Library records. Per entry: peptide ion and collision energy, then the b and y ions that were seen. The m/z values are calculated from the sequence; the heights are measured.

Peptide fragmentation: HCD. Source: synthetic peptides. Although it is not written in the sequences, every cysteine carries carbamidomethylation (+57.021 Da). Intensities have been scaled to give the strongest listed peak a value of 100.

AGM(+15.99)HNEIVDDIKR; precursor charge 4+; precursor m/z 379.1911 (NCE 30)
129.0659	8	b2
175.1190	30	y1
207.0837	2	b4++
208.6526	54	y3++
266.1661	14	y4++
303.2139	52	y2
323.6796	23	y5++
328.6265	3	b6++
373.2138	27	y6++
385.1685	4	b7++
413.5544	12	y10+++
416.2980	27	y3
429.7558	5	y7++
481.5734	7	y12+++
527.2031	3	b5
531.3250	37	y4
551.2986	4	y9++
619.8280	12	y10++
646.3519	100	y5
656.2457	14	b6
745.4203	46	y6
769.3298	8	b7
858.5043	5	y7
1101.5898	3	y9

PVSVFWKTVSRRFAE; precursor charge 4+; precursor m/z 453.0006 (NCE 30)
148.0604	3	y1
197.1284	17	b2
284.1605	13	b3
383.2289	16	b4
427.2350	6	y10+++
432.7379	8	y7++
476.2578	35	y11+++
483.2618	83	y8++
509.2806	13	y12+++
522.2671	1	y4
530.2973	8	b5
538.2913	60	y13+++
547.3093	99	y9++
571.3141	30	y14+++
640.3489	79	y10++
713.8831	100	y11++
763.4174	22	y12++
806.9333	39	y13++

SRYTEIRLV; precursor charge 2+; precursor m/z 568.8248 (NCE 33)
118.0863	6	y1
231.1703	14	y2
244.1404	22	b2
387.2714	8	y3
407.2037	3	b3
453.7432	67	b7++
500.3555	87	y4
508.2514	9	b4
510.2853	13	b8++
525.3087	6	y8++
629.3981	20	y5
637.2940	100	b5
730.4457	44	y6
750.3781	18	b6
893.5091	82	y7

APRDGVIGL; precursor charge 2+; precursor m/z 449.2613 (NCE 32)
132.1019	40	y1
189.1234	60	y2
298.6612	1	b6++
302.2074	5	y3
325.1983	3	b3
440.2252	3	b4
497.2467	9	b5
596.3151	100	b6
709.3992	52	b7
729.4254	2	y7
766.4206	29	b8
826.4781	2	y8

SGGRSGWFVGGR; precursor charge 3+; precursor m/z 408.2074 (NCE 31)
145.0608	4	b2
175.1190	19	y1
194.6188	4	y4++
232.1404	4	y2
289.1619	100	y3
344.6617	4	b7++
358.1833	4	b4
388.2303	76	y4
418.1959	4	b8++
445.2154	1	b5
502.2368	11	b6
535.2987	26	y5
539.7807	10	y10++
568.2914	18	y11++
688.3162	33	b7
721.3780	1	y6
835.3846	19	b8

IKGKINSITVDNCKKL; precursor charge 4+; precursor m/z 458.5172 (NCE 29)
132.1019	17	y1
242.1863	6	b2
260.1969	10	y2
274.6649	2	y4++
299.2078	4	b3
319.2027	2	b9+++
331.6863	20	y5++
371.2345	4	b7++
388.2918	4	y3
389.1998	9	y6++
427.3027	3	b4
427.7766	4	b8++
431.2273	2	y11+++
438.7340	9	y7++
478.3004	9	b9++
489.2579	30	y8++
511.6204	1	y13+++
524.6240	6	b14+++
530.6275	70	y14+++
540.3868	2	b5
548.3225	7	y4
567.3223	14	b15+++
573.3258	100	y15+++
585.3481	6	b11++
589.3159	9	y10++
646.3373	11	y11++
662.3654	7	y5
702.8794	14	y12++
777.3923	19	y6
795.4376	5	y14++
854.5458	1	b8
876.4608	9	y7
977.5084	14	y8
1090.5925	1	y9

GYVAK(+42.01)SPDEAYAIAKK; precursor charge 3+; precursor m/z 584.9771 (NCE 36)
147.1128	15	y1
221.0921	100	b2
275.2078	19	y2
320.1605	32	b3
346.2449	33	y3
347.2183	2	y6++
391.1976	5	b4
459.3289	23	y4
504.7717	2	y9++
530.3661	40	y5
553.2980	47	y10++
596.8140	34	y11++
681.8668	10	y12++
693.4294	34	y6
717.3854	8	y13++
764.4665	30	y7
766.9196	2	y14++
893.5091	24	y8
1008.5360	24	y9
1105.5887	94	y10
1192.6208	70	y11
1362.7263	2	y12

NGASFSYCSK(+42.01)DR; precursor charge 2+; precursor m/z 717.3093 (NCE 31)
172.0717	31	b2
175.1190	15	y1
243.1088	33	b3
290.1459	5	y2
330.1408	8	b4
435.6924	1	y6++
460.2514	5	y3
547.2834	20	y4
552.7426	1	y8++
707.3141	41	y5
870.3774	51	y6
957.4095	100	y7
1104.4779	53	y8
1191.5099	89	y9
1262.5470	7	y10

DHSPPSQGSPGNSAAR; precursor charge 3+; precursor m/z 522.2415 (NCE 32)
175.1190	4	y1
246.1561	1	y2
253.0931	13	b2
267.6190	5	b5++
311.1350	4	b6++
317.1932	2	y3
336.6748	57	y7++
340.1252	10	b3
375.1643	3	b7++
380.1908	3	y8++
403.6750	11	b8++
404.2252	6	y4
437.1779	8	b4
447.1910	2	b9++
518.2681	9	y5
534.2307	3	b5
575.2896	25	y6
613.2996	2	y13++
621.2627	7	b6
672.3423	100	y7
749.3213	3	b7
759.3744	6	y8
806.3428	8	b8
816.3959	17	y9
893.3748	4	b9

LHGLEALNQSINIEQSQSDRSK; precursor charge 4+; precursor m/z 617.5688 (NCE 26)
147.1128	3	y1
234.1448	1	y2
251.1503	12	b2
308.1717	3	b3
311.1714	5	b6++
367.7134	9	b7++
390.2459	4	y3
421.2558	4	b4
424.7349	10	b8++
468.2307	4	y8++
468.9074	3	y12+++
488.7642	13	b9++
532.2802	6	b10++
532.7520	12	y9++
540.6043	3	y14+++
550.2984	10	b5
578.6186	8	y15+++
589.2940	17	y10++
592.3049	4	y5
616.3133	1	y16+++
621.3355	78	b6
646.3155	83	y11++
702.8575	56	y12++
720.3635	3	y6
734.4196	38	b7
746.3735	100	y13++
807.3955	5	y7
810.4028	36	y14++
848.4625	12	b8
867.4243	34	y15++
935.4541	4	y8
976.5211	3	b9
1063.5531	3	b10
1064.4967	4	y9

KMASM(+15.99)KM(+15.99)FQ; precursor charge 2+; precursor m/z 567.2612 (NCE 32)
147.0764	100	y1
260.1427	23	b2
294.1448	40	y2
331.1798	13	b3
441.1802	13	y3
494.2267	28	b8++
565.2473	15	b5
569.2752	19	y4
693.3422	32	b6
716.3106	9	y5
803.3427	15	y6
840.3776	11	b7
874.3798	38	y7
987.4460	13	b8
1005.4202	26	y8

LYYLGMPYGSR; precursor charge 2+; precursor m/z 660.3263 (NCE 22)
175.1190	2	y1
277.1547	51	b2
319.1725	2	y3
440.2180	53	b3
482.2358	1	y4
522.2526	21	y9++
553.3021	11	b4
579.2885	62	y5
603.7842	3	y10++
610.3235	9	b5
710.3290	17	y6
741.3640	15	b6
767.3505	100	y7
880.4346	40	y8
1043.4979	59	y9
1206.5612	3	y10

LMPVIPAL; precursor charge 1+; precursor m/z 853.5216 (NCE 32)
203.1390	4	y2
245.1318	20	b2
300.1918	100	y3
342.1846	26	b3
413.2758	27	y4
441.2530	51	b4
554.3371	16	b5
609.3970	11	y6
651.3898	1	b6

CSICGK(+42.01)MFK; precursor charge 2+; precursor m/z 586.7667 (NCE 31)
147.1128	21	y1
248.0699	37	b2
294.1812	15	y2
361.1540	14	b3
406.6933	8	y6++
425.2217	16	y3
463.2354	3	y7++
521.1847	2	b4
595.3272	6	y4
652.3487	49	y5
812.3793	100	y6
925.4634	56	y7
1012.4954	28	y8